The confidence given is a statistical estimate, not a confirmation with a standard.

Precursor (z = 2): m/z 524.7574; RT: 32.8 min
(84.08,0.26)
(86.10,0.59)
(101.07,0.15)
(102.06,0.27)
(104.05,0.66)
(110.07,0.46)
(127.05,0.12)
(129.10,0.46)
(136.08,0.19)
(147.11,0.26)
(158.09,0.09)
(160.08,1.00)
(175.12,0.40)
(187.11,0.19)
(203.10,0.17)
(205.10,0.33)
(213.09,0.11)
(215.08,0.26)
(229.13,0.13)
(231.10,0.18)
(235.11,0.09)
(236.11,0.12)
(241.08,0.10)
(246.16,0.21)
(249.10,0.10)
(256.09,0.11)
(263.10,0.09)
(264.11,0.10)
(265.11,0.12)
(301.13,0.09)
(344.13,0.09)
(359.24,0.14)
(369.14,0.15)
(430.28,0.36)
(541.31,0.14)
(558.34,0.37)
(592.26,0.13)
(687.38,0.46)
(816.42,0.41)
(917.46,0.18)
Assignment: MTEEQALAR 99%
PTMs: none; Molecular formula: C42H73N13O16S; Calculated monoisotopic mass: 1047.5019 Da; Bond coverage: 8 of 8; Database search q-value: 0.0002; Precursor neutral mass: 1047.500 Da; Specificity: one end was not made by the enzyme
Interpreted peaks: imm M (104.05) | imm L/I (86.10) | y(6) (687.38) | y(7) (816.42) | y(1) (175.12) | y(5) (558.34) | y(4) (430.28) | a(2) (205.10) | imm E (102.06) | b(2)-H2O (215.08) | y(2) (246.16) | y(8) (917.46) | internal TE (231.10) | internal TE-CO (203.10) | imm Q (101.07) | y(5)-NH3 (541.31) | y(3) (359.24) | y(2)-NH3 (229.13) | internal TE-H2O (213.09) | b(3)-H2O (344.13) | y(1)-NH3 (158.09)

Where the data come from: Sample: Saccharomyces cerevisiae. The sample: medium: YPD. enzyme=trypsin. Instrument used: Q Exactive HF.